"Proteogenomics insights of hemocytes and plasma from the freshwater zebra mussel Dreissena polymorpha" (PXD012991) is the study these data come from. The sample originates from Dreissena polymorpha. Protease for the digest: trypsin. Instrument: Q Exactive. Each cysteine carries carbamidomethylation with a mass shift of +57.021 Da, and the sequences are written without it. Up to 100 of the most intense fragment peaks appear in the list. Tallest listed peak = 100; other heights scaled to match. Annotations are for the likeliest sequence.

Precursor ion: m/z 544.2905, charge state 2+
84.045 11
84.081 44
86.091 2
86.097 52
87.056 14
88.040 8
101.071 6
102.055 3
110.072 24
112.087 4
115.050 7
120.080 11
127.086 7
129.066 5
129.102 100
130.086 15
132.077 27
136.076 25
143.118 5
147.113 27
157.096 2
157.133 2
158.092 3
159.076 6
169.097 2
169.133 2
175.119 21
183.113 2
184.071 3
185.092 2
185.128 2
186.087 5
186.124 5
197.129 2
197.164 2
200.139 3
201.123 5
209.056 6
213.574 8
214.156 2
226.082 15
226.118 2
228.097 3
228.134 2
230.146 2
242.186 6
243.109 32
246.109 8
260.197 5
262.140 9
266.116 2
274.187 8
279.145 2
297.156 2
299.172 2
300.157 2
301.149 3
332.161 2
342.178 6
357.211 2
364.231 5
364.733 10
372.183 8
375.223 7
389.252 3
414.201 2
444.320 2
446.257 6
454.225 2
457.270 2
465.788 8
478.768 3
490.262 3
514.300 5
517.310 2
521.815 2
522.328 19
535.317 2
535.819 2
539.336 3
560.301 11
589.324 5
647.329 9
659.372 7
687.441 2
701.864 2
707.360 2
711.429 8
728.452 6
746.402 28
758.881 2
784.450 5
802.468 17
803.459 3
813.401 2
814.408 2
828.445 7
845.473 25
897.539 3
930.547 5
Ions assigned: 147.113 -> y1 +K, 262.140 -> y2 +D, 375.223 -> y3 +L, 446.257 -> y4 +A, 560.301 -> y5 +N, 659.372 -> y6 +V, 746.402 -> y7 +S, 845.473 -> y8 +V, 243.109 -> b2 +NQ, 342.178 -> b3 +V, 129.102 -> y1-H2O, 130.086 -> y1-NH3, 357.211 -> y3-H2O, 828.445 -> y8-NH3, 226.082 -> b2-NH3, 87.056 -> a1, 299.172 -> internal-NAL, 300.157 -> internal-ALD, 301.149 -> internal-SVN, 414.201 -> internal-NALD, 84.045 -> imm(Q-NH3), 84.081 -> imm(K-NH3), 86.097 -> imm(L/I), 88.040 -> imm(D), 101.071 -> imm(Q)
Best hit: NQVSVNALDK
ID confidence: near certain
Mods: none | Formula: C45H78N14O17 | Error: -0.5 ppm | Matched intensity: 52% | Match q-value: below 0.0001 | Protein: Osteoclast-stimulating factor 1 (DPMN_112579, A0A9D4KGK6) | Position in protein: 100-109 | Taxon: Dreissena polymorpha | Order not fixed by the main ion series: N1-Q2